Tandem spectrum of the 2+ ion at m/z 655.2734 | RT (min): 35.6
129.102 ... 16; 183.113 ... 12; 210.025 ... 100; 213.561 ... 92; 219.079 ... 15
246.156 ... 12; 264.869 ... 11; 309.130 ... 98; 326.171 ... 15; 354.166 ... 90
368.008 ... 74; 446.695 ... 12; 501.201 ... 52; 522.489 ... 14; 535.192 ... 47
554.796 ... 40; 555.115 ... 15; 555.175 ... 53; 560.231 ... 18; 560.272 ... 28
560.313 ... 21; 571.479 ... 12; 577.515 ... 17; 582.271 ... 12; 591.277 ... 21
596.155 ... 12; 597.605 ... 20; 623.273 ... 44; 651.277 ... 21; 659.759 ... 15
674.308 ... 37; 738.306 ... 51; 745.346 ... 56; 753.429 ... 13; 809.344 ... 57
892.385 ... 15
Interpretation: (pyro)-QELM(ox)ASM(ox)EEAR
ID confidence: 0.99
Close rivals: none
Modifications: cyclisation to pyroglutamate on the N-terminus, oxidation on M4 and oxidation on M7
Precursor error: -0.3 ppm
Intensity explained: 36%
Backbone bonds with an ion: 5 of 10
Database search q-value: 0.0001
Stretches of unproven order: Q1-L3, M7-E9, A10-R11
Explained peaks:
| m/z | ion |
|---|---|
| 354.166 | b3 |
| 809.344 | y7 |
| 745.346 | y7-CH4SO |
| 501.201 | b4 |
| 738.306 | y6 |
| 623.273 | precursor-CH4SO 2+ |
| 674.308 | y6-CH4SO |
| 651.277 | y5 |
| 326.171 | a3 |
| 892.385 | y8-CH4SO |
| 246.156 | y2 |

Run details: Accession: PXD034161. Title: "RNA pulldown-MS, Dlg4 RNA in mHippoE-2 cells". Sample source (organism): Mus musculus. Conditions of this sample: strain: mHippoE-2; material: hippocampal cell line lysate; extract: RNA pulldown, streptavidin-agarose, biotin elution. Enzyme used for proteolysis: trypsin. The peptides were measured on Q Exactive HF.